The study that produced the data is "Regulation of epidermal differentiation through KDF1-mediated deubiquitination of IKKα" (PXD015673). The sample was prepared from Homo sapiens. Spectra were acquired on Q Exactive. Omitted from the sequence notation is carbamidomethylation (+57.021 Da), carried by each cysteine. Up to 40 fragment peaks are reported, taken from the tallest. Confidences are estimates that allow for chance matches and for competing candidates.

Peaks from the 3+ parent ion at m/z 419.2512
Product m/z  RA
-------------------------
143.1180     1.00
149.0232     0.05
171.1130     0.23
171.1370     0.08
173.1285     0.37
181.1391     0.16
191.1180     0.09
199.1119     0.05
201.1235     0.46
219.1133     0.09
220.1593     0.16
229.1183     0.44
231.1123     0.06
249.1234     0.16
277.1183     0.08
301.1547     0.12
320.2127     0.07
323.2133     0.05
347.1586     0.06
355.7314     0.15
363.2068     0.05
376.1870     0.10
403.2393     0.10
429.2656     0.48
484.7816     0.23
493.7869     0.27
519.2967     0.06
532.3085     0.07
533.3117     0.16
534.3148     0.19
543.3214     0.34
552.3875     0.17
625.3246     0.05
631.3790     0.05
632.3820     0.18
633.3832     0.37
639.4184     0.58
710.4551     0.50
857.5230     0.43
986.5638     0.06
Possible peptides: {"GIVEFASK[+4.0251]PAAR[+6.0201]": "very high"}
Chemical formula: C50[13C]6H88[2H]4N16O16
Calculated monoisotopic mass: 1254.7330 Da
Mass error: -0.9 ppm
Intensity explained: 79%
Bonds covered: 8 of 11
Protein match: Splicing factor, proline- and glutamine-rich (SFPQ, P23246)
Protein positions: 414-425
Protein's organism: Homo sapiens
Assignments: {"a2": 143.1180, "b2": 171.1130, "y1": 181.1391, "FA-CO internal": 191.1180, "VE-CO internal": 201.1235, "FA internal": 219.1133, "SK[+4.0251] internal": 220.1593, "VE internal": 229.1183, "EF-CO internal": 249.1234, "EF internal": 277.1183, "y6 2+": 320.2127, "y3": 323.2133, "y7 2+": 355.7314, "VEF internal": 376.1870, "y4-NH3": 403.2393, "y8 2+": 429.2656, "y9-H2O 2+": 484.7816, "y9 2+": 493.7869, "y10-H2O 2+": 534.3148, "y10 2+": 543.3214, "y5": 552.3875, "y6": 639.4184, "y7": 710.4551, "y8": 857.5230, "y9": 986.5638}